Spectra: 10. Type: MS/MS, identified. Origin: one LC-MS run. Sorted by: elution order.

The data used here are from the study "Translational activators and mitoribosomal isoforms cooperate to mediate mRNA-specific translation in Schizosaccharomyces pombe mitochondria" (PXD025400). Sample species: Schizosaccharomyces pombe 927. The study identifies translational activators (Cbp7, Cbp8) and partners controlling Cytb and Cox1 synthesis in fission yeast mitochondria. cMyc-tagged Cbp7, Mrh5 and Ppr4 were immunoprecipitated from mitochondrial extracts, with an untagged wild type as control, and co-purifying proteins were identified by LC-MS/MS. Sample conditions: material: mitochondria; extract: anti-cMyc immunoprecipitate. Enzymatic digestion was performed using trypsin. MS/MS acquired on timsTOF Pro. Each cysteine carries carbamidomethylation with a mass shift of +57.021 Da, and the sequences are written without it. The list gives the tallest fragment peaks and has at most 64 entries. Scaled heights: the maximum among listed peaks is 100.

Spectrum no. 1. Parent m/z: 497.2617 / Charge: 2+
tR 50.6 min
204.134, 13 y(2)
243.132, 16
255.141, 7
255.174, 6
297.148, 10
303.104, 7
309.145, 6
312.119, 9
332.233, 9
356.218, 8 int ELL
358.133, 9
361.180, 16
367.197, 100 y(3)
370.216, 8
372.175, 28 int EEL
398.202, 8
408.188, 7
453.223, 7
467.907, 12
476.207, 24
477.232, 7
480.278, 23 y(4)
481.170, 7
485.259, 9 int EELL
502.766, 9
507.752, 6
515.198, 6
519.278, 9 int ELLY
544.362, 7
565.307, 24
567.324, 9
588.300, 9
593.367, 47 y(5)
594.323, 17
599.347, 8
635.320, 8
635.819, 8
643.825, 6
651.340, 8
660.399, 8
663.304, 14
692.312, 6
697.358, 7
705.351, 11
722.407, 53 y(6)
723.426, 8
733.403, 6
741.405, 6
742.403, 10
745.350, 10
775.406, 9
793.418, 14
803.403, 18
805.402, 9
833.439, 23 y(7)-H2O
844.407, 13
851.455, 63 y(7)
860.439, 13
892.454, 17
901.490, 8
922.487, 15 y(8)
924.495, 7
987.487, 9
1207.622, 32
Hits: {"AAEELLYGK": "90%"}

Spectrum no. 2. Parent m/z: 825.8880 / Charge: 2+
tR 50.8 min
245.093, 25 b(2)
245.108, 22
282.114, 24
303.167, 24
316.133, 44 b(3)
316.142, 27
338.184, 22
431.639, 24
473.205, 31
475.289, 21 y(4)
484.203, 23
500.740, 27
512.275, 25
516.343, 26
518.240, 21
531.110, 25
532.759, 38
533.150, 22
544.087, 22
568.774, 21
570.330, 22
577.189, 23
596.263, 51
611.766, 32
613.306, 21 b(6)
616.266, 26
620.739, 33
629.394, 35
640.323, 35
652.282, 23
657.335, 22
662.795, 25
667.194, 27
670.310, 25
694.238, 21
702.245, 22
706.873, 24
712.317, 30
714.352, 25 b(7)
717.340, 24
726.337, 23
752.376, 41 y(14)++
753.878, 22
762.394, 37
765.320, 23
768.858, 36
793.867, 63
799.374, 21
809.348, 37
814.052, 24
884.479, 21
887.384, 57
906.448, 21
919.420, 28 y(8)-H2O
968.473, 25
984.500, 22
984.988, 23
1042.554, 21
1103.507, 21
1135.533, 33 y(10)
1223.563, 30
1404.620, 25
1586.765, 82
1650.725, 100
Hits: {"M[+15.9949]PALSPTM[+15.9949]EEGNITK": "90%"}

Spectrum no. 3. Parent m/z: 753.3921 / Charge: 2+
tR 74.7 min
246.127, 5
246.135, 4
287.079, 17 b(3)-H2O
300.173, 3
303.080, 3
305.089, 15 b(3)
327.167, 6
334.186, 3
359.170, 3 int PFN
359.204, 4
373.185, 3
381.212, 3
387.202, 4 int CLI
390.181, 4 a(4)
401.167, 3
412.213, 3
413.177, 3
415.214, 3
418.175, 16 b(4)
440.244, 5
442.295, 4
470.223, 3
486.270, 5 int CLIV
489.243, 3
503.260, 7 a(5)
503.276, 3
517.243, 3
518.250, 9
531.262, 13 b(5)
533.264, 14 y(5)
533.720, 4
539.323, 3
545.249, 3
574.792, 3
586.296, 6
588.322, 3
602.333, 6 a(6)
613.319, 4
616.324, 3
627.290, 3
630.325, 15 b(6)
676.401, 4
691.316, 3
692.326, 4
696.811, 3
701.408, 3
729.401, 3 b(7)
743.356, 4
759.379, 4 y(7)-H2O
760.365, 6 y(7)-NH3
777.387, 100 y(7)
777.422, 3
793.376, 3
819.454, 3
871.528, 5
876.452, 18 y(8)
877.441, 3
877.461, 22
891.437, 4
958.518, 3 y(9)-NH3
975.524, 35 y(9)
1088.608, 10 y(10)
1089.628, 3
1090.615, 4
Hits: {"GSCLIVVPFNQGSK": "90%"}

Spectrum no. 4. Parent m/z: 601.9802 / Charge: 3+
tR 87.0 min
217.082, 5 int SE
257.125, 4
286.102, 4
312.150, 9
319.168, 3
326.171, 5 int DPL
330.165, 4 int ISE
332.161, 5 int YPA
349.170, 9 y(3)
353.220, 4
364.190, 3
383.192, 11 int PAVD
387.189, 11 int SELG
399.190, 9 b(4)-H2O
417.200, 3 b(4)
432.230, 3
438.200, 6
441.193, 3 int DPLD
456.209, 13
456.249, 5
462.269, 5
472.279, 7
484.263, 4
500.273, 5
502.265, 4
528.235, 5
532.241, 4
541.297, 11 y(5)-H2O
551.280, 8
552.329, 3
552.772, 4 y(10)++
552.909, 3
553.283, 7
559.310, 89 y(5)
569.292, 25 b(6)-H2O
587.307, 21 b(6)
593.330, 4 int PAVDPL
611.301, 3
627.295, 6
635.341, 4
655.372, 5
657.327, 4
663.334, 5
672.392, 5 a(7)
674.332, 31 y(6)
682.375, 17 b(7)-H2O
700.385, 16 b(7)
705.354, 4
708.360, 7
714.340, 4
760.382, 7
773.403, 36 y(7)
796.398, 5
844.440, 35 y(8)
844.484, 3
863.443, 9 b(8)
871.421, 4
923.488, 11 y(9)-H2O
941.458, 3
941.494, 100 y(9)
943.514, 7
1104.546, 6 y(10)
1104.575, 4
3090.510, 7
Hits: {"SISELGIYPAVDPLDSK": "98%"}

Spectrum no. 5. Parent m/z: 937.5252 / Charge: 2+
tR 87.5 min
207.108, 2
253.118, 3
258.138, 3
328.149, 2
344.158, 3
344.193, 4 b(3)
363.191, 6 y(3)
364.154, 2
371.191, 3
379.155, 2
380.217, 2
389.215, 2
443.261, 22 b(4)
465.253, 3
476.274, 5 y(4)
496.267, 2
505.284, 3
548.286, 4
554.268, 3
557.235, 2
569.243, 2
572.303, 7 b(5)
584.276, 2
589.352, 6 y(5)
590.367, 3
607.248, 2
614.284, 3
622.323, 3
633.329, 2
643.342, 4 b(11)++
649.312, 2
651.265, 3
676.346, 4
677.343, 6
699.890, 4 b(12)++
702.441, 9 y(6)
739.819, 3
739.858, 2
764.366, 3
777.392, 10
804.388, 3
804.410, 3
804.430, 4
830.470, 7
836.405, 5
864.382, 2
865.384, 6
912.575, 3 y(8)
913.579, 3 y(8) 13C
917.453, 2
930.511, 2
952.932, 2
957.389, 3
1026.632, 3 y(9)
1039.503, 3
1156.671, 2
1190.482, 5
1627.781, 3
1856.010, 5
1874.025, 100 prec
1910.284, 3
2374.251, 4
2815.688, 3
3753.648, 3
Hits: {"SQKVEFENPLILLSEK": "99%"}

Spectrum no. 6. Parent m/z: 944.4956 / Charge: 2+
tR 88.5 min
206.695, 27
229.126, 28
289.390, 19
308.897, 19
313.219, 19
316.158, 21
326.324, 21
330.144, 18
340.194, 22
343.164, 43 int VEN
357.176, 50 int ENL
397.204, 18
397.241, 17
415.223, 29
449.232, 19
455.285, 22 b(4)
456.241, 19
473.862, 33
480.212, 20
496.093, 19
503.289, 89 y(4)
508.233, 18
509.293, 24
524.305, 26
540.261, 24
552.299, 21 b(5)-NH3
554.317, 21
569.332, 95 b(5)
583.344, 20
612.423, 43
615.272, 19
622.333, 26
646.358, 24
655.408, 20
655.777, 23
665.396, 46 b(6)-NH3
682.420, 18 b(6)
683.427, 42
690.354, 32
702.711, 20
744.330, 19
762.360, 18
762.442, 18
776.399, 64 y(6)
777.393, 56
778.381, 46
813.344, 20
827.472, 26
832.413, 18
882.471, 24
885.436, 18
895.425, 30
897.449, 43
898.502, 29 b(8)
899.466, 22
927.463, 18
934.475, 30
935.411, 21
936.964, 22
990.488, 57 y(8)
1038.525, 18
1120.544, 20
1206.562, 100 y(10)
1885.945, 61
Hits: {"LIVENLSEDVSWQDLK": "90%"}

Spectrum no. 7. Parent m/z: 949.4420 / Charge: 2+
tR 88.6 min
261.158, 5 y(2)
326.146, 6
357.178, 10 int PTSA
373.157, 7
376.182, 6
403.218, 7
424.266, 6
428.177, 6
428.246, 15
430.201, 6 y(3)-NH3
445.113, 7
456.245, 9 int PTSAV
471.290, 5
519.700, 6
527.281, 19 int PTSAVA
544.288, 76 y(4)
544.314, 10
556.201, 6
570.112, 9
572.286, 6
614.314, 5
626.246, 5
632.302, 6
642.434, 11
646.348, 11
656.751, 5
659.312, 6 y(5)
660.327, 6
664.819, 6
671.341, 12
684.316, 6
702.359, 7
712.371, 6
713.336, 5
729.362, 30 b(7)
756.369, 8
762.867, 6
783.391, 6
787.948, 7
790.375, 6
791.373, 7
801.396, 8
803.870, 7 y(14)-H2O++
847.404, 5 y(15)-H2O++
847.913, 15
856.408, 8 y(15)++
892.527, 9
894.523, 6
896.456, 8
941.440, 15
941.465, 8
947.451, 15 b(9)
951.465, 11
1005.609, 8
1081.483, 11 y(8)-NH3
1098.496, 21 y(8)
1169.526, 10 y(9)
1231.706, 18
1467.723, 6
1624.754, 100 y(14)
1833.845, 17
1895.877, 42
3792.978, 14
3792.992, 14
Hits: {"WSPTSAVAFEYDPWNK": "99%"}

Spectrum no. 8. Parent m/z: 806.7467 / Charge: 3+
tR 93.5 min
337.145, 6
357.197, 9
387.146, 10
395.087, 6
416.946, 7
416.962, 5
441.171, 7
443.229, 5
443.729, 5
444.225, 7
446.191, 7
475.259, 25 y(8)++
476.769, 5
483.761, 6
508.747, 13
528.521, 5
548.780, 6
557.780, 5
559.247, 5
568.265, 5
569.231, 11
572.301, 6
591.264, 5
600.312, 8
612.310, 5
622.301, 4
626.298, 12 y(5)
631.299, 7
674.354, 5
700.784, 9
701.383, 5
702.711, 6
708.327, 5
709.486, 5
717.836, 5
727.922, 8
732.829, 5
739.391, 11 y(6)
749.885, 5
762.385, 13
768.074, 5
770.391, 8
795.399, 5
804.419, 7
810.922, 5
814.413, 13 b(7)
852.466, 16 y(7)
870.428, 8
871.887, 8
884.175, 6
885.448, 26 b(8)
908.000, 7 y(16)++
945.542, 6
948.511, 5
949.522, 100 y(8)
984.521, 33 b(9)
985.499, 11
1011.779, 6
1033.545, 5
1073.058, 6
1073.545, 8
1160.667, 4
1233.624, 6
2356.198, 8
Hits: {"QPQYSPLAVEEQVPLIYCGVK": "90%"}

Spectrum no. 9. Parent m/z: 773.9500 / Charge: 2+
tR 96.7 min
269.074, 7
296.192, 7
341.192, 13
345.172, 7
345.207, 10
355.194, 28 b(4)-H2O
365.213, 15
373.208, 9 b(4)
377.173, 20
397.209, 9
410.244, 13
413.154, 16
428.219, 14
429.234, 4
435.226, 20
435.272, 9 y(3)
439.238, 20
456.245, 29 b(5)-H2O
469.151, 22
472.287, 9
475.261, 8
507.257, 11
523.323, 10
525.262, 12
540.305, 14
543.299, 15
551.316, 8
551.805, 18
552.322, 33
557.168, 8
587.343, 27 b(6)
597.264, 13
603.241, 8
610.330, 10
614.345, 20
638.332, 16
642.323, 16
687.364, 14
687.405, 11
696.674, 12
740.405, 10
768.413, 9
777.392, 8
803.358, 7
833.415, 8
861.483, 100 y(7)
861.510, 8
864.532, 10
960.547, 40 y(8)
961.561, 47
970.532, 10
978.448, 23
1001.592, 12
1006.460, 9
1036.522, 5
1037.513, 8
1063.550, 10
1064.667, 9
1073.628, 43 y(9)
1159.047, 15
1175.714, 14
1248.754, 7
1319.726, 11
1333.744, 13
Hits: {"TISATIVSPIELFR": "90%"}

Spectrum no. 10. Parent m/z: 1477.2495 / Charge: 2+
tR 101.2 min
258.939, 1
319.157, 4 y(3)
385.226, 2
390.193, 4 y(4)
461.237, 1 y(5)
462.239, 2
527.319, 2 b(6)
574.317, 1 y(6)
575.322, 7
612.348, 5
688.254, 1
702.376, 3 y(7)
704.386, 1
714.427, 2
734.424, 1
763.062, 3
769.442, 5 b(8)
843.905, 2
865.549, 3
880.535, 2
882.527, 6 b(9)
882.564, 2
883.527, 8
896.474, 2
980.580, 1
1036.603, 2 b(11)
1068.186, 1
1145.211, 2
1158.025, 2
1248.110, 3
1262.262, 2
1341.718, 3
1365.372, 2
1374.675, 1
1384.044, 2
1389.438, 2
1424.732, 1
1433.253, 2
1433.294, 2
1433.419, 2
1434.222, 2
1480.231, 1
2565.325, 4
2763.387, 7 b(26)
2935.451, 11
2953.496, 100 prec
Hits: {"VGLGLSLELPGSDEMIQQQQQQLAAQTA": "90%"}